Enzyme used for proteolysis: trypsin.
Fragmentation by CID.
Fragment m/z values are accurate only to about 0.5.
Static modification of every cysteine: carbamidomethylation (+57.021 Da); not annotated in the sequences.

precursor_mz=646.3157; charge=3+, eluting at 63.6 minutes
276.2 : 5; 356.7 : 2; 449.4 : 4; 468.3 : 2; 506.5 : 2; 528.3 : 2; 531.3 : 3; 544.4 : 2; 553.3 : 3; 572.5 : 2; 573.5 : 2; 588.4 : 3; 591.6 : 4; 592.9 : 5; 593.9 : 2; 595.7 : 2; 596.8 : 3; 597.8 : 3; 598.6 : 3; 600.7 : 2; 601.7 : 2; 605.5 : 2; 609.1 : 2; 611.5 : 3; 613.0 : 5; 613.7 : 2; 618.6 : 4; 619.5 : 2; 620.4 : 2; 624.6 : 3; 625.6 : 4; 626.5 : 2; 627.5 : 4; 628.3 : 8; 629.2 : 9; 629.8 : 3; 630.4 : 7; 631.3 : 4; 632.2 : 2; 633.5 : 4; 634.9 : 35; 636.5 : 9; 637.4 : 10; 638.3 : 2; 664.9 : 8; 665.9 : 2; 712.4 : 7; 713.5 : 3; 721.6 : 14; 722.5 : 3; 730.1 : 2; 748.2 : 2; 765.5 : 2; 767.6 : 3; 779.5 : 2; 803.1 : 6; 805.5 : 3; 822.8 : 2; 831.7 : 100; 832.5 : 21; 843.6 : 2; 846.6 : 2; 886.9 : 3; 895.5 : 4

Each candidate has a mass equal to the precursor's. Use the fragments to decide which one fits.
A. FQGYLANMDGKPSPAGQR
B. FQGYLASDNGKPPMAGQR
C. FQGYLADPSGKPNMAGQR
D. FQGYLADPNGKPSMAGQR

A

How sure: very high, 99%
What each peak is:
- 528.3: y5
- 629.2: y12++
- 664.9: y13++
- 721.6: y14++
- 831.7: y16++
- 276.2: b2